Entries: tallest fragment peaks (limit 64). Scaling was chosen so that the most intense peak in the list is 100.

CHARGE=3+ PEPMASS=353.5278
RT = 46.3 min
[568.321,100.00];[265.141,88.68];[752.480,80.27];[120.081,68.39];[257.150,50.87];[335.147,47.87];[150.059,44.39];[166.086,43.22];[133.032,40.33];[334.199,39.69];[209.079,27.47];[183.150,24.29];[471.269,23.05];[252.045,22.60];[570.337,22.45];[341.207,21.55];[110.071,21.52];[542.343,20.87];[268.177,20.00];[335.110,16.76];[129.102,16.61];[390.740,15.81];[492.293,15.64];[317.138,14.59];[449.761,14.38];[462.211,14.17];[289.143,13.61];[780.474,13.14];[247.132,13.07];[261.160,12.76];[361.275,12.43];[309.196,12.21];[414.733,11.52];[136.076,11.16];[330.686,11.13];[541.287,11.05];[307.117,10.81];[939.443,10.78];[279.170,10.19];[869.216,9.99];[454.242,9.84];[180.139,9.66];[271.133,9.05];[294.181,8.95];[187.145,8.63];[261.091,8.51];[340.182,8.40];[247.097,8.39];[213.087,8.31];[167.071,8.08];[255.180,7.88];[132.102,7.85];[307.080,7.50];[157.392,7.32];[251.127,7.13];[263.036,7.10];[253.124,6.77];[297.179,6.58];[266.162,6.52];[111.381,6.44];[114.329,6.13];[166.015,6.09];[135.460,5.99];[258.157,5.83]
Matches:
1. KARDVPLEM: 0.90
Modifications: none
Formula: C45H79N13O14S
Mass error: +2.4 ppm
Explained intensity: 22%
Backbone bonds with an ion: 5 of 8
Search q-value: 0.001
From protein: Homeobox protein BarH-like 2 (BARX2, Q9UMQ3)
Precursor neutral mass: 1057.562 Da
Marked peaks: [(752.48, "a(7)"), (150.06, "y(1)"), (334.20, "b(6)++"), (471.27, "b(4)"), (570.34, "b(5)"), (542.34, "a(5)"), (390.74, "b(7)++"), (780.47, "b(7)"), (454.24, "b(4)-NH3"), (261.09, "y(2)-H2O")]

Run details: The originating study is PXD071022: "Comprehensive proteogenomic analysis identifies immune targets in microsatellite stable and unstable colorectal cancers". This sample is of Homo sapiens origin. Conditions of this sample: material: primary tumor tissue (colon); clinical group: colorectal adenocarcinoma; extract: HLA class I peptides (W6/32 immunoprecipitation). A protease was not used on the sample before the peptides were measured. Mass spectrometer: Orbitrap Ascend.